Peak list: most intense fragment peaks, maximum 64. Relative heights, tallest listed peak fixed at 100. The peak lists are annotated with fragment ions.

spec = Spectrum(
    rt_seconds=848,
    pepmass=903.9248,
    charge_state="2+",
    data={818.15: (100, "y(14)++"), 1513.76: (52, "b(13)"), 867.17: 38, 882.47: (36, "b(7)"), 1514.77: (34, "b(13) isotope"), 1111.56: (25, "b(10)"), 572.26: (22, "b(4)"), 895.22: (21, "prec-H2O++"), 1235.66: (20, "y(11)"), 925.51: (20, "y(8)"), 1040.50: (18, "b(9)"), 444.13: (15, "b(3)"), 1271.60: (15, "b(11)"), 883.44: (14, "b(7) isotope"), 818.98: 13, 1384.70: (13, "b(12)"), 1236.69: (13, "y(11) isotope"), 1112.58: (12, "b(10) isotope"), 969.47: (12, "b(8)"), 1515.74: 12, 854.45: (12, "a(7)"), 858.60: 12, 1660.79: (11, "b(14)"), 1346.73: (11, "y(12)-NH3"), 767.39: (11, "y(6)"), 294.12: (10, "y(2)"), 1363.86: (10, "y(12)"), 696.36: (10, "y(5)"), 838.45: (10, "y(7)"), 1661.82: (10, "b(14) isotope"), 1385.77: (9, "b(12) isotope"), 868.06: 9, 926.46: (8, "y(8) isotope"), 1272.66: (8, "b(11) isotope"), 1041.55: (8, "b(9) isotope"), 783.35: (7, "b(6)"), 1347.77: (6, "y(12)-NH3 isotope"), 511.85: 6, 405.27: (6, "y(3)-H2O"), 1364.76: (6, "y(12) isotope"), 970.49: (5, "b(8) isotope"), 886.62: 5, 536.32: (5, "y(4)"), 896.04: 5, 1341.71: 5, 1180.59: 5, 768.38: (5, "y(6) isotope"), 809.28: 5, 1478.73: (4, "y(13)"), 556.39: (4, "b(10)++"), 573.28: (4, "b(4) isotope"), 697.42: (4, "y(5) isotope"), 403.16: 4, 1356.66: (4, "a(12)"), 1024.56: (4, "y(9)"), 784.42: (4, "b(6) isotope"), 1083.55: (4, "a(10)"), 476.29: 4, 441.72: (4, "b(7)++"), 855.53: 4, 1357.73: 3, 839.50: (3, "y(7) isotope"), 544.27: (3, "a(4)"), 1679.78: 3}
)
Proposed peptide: (+57.02)-DRDQPNVSAAC(+57.02)LEFK
Match probability: 85%
Competing matches: anything else [15%]
PTMs: carbamidomethylation on the N-terminus and carbamidomethylation on C11
Calculated mass: 1805.8366 Da
Error: -0.9 ppm
Protein's organism: Homo sapiens
Stretches of unproven order: P5-N6

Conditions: Source organism: Homo sapiens. Experimental condition: material: nucleus pulposus tissue; extract: total protein (RIPA and 2% SDS), SDS-PAGE pre-fractionated. Digested with trypsin. MS instrument: LTQ Orbitrap Velos | fragmentation: CID. Expect fragment mass errors of up to 0.5 m/z.